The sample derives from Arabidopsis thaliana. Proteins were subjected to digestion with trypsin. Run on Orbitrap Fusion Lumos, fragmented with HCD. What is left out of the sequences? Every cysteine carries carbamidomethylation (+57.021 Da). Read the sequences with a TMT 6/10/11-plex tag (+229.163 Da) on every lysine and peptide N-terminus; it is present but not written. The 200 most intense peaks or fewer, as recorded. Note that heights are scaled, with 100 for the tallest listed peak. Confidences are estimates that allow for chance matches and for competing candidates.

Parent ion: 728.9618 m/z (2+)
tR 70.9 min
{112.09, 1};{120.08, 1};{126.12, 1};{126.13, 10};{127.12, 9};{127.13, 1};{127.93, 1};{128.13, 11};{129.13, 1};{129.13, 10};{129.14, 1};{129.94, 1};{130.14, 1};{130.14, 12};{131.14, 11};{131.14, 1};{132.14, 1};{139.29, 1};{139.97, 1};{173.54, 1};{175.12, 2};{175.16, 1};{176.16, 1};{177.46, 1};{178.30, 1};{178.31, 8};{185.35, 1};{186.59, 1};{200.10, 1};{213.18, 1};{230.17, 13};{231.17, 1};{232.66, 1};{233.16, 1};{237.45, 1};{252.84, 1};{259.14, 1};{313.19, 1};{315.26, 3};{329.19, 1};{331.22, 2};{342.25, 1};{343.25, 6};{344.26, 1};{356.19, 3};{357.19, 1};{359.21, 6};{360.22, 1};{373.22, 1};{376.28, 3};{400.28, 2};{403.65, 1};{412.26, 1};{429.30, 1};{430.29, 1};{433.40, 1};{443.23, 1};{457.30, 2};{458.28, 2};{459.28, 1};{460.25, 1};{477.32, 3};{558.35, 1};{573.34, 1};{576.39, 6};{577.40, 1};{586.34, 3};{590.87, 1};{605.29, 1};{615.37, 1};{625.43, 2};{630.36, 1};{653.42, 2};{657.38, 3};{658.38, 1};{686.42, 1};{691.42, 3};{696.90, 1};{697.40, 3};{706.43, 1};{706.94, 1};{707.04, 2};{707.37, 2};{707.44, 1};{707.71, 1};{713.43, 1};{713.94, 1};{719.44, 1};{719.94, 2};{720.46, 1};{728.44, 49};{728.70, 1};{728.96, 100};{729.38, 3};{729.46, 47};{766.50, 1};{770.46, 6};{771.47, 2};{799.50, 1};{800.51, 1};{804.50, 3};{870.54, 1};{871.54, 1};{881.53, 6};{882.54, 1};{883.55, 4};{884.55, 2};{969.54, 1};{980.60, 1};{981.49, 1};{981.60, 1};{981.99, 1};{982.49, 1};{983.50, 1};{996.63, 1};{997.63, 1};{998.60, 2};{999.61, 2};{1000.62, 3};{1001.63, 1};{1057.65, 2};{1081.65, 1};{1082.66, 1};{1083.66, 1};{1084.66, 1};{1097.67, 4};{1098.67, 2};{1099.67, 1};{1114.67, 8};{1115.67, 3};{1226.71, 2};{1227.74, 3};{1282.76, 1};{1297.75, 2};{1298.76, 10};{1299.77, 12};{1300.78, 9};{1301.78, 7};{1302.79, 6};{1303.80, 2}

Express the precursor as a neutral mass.
It comes to 1455.909 Da, via (m/z − 1.00728) × 2.

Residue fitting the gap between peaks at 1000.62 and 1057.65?
A difference of 57.03 is observed; it matches glycine (G), residue mass 57.02.

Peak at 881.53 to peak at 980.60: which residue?
The peaks are 99.07 apart, matching valine (V) with residue mass 99.07.

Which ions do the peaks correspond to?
{"376.28": "y1+", "477.32": "y2+", "576.39": "y3+", "691.42": "y4+", "804.50": "y5+", "1000.62": "y7+", "1057.65": "y8+", "1114.67": "y9+", "343.25": "b1+", "400.28": "b2+", "457.30": "b3+", "653.42": "b5+", "766.50": "b6+", "881.53": "b7+", "980.60": "b8+", "1081.65": "b9+", "315.26": "a1+", "429.30": "a3+", "625.43": "a5+", "728.96": "p++", "230.17": "intact tag", "126.12": "reporter", "126.13": "reporter", "127.12": "reporter", "127.13": "reporter", "128.13": "reporter", "129.13": "reporter", "129.13": "reporter", "129.14": "reporter", "130.14": "reporter", "130.14": "reporter", "131.14": "reporter", "131.14": "reporter", "132.14": "reporter M+1", "231.17": "intact tag M+1", "344.26": "b1+ M+1", "577.40": "y3+ M+1", "729.46": "p++ M+1", "882.54": "b7+ M+1", "981.60": "b8+ M+1", "1001.63": "y7+ M+1", "1115.67": "y9+ M+1"}

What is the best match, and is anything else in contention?
IGGPVLDVTK
Chance of being right: 99%
Probable second peptide in the scan: EVQALILSPTR/2 at m/z 728.44, with y1+ 175.12, y3+ 373.22, b2+ 458.28, y4+ 460.25, y5+ 573.34, b3+ 586.34, b4+ 657.38, y6+ 686.42, b5+ 770.46, y7+ 799.50, y8+ 870.54, b6+ 883.55, b7+ 996.63, y9+ 998.60, b8+ 1083.66, y10+ 1097.67